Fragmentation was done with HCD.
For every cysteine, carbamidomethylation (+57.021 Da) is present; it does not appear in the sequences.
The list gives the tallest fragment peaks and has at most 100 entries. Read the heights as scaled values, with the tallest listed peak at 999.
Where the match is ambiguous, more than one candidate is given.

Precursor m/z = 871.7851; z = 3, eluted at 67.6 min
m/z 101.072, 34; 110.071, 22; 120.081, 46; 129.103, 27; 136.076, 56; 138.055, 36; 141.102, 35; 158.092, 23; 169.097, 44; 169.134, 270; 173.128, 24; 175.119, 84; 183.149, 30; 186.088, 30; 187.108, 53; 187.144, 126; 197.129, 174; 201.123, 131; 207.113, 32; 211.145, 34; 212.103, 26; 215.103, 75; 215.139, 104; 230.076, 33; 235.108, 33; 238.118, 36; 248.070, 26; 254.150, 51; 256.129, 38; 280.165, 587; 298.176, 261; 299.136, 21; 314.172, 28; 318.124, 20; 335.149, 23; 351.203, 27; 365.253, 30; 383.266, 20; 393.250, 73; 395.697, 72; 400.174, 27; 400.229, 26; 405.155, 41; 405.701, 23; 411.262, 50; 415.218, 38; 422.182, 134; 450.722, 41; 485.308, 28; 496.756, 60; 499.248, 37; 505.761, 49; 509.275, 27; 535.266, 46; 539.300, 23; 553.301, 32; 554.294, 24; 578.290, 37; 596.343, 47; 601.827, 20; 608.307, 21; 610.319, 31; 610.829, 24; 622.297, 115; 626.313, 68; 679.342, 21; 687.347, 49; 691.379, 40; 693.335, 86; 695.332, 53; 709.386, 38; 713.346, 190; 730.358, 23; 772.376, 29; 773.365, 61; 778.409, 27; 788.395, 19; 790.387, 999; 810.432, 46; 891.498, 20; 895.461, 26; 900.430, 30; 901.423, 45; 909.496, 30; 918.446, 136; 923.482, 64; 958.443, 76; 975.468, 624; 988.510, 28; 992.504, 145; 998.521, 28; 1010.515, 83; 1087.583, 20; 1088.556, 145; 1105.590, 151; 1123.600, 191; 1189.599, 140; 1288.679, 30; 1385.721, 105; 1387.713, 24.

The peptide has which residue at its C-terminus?
Arginine, symbol R.

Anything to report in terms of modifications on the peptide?
Nope.

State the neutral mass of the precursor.
A neutral mass of 2612.333 Da follows from (m/z − 1.00728) × 3.

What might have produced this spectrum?
GDVVMTQSPLSLPVTLGQPASISCR
P(correct): 99%

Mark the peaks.
y1+ 175.119; y2+ 335.149; y3+ 422.182; y4+ 535.266; y5+ 622.297; y6+ 693.335; y7+ 790.387; y7++ 395.697; y8+ 918.446; y9+ 975.468; y10+ 1088.556; y11+ 1189.599; y12+ 1288.679; y13+ 1385.721; y1-NH3+ 158.092; y2-NH3+ 318.124; y3-NH3+ 405.155; y7-H2O+ 772.376; y7-NH3+ 773.365; y8-H2O+ 900.430; y8-NH3+ 901.423; y8-H2O++ 450.722; y9-NH3+ 958.443; internal-PA-CO 141.102; internal-PA 169.097; internal-PV-CO 169.134; internal-LS-CO 173.128; internal-PL-CO 183.149; internal-GQ 186.088; internal-DV-CO 187.108; internal-TL-CO 187.144; internal-PV 197.129; internal-LS 201.123; internal-PL 211.145; internal-DV 215.103; internal-TL 215.139; internal-PAS-H2O 238.118; internal-SC 248.070; internal-PAS 256.129; internal-SPL-H2O 280.165; internal-SPL 298.176; internal-DVV 314.172; internal-PLSL 411.262; internal-PVTLGQ 596.343; imm(Q) 101.072

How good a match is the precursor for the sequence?
The computed m/z is 871.7840; the error is therefore +1.2 ppm.